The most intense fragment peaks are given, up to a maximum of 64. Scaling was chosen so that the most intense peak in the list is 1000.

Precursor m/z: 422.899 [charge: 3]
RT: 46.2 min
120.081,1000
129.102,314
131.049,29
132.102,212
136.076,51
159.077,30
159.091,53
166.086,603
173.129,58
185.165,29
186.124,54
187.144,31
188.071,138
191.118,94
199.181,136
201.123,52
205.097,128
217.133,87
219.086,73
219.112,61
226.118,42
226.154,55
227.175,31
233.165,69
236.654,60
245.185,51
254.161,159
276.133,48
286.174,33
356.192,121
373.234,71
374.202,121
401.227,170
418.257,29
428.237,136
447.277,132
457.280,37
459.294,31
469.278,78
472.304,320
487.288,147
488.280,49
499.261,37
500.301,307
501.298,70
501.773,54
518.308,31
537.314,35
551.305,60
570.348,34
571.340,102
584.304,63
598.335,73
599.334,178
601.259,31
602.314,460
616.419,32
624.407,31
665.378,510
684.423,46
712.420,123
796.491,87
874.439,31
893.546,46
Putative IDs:
#1 KGTSLDPRFVF | 99%
Modified residues: none
Calculated mass: 1265.6768 Da
Share of listed intensity explained: 55%
Bond coverage: 7 of 10
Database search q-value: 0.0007
Protein match: Protein flightless-1 homolog (FLII, Q13045)
Position in protein: 638-648
Precursor neutral mass: 1265.675 Da
Fragment matches: y1 (166.086), y5 (665.378), b2 (186.124), b4 (374.202), b5 (487.288), b6 (602.314), b8²⁺ (428.237), b9²⁺ (501.773), b10²⁺ (551.305), b4-H2O (356.192), b5-H2O (469.278), b6-H2O (584.304), a5 (459.294), GT internal (159.077), SL-CO internal (173.129), SL internal (201.123), PR internal (254.161), PRF internal (401.227), PRFV internal (500.301), Imm-F (120.081)

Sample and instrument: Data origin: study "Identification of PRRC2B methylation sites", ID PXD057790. The sample was obtained from Homo sapiens. Sample details: strain: HEK 293T; extract: chymotrypsin digest. Protease: chymotrypsin. Setup: Q Exactive, HCD.